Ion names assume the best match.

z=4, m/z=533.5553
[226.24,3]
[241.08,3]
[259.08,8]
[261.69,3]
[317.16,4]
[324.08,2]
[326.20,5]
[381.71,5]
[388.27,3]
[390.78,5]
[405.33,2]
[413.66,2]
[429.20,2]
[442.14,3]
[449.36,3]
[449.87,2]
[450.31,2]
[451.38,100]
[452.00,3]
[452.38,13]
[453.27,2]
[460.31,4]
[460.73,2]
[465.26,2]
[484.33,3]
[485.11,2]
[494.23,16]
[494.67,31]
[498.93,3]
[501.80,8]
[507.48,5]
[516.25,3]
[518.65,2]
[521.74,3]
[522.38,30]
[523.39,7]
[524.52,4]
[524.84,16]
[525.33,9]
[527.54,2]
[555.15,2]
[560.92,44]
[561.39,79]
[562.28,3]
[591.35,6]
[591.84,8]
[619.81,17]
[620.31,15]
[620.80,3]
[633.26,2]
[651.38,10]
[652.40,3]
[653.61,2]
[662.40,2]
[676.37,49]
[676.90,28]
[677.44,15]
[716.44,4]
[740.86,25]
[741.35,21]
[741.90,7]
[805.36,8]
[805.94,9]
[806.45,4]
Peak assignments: 451.38 = y1, 522.38 = y2, 651.38 = y3, 525.33 = y7 2+, 716.44 = y11 2+, 449.36 = b2, 591.35 = b9 2+, 619.81 = b10 2+, 676.37 = b11 2+, 740.86 = b12 2+, 523.39 = y2 13C, 652.40 = y3 13C
Interpretation: [TMTpro]-SGNHPVSVVGIEEAK[TMTpro]
How sure: 99%
Elemental formula: C81[13C]14H157N21[15N]4O29
Precursor error: -0.4 ppm
Explained intensity: 38%
Backbone bonds with an ion: 9 of 14
Taxon: Streptomyces formicae
Stretches of unproven order: S1-G2, N3-H4, P5-V8

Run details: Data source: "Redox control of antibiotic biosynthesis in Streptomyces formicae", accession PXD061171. The sample derives from Streptomyces formicae. Conditions of this sample: material: whole-cell biomass; medium: SFM agar; time: 5 days growth. For digestion, trypsin was used. Tandem mass spectra were obtained on Orbitrap Eclipse by means of CID fragmentation. The fragment scans are low resolution (about ±0.5 m/z).